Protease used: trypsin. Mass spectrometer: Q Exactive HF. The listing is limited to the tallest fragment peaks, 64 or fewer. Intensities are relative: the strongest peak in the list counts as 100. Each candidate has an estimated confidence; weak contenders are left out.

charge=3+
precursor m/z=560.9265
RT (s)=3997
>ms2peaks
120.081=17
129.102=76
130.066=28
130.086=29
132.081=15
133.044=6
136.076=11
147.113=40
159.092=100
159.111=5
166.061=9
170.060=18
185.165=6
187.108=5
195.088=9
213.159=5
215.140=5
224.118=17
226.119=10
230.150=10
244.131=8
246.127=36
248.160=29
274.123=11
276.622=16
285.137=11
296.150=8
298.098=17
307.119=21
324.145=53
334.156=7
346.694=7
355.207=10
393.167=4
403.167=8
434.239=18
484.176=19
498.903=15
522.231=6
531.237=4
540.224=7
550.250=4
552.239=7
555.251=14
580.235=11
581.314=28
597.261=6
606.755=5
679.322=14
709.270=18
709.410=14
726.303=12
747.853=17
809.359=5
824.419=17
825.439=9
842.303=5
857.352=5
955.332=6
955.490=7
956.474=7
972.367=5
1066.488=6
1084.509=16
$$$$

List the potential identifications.
WHC[Carbamidomethyl]IEMDKFWTK, secure, 99%

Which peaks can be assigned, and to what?
120.081 → immonium F
129.102 → y1-H2O
130.086 → y1-NH3
133.044 → immonium C(cam)
147.113 → y1
159.092 → immonium W
230.150 → y2-H2O
244.131 → DK internal
246.127 → C[Carbamidomethyl]I-CO internal
248.160 → y2
274.123 → C[Carbamidomethyl]I internal
296.150 → a2
298.098 → HC[Carbamidomethyl] internal
324.145 → b2
334.156 → FW internal
346.694 → y5-NH3 2+
355.207 → y5 2+
403.167 → C[Carbamidomethyl]IE internal
434.239 → y3
484.176 → b3
498.903 → y11 3+
540.224 → HC[Carbamidomethyl]IE internal
555.251 → prec-NH3 3+
581.314 → y4
597.261 → b4
679.322 → y10 2+
709.410 → y5
726.303 → b5
747.853 → y11 2+
824.419 → y6
857.352 → b6
972.367 → b7
1066.488 → y8-H2O
1084.509 → y8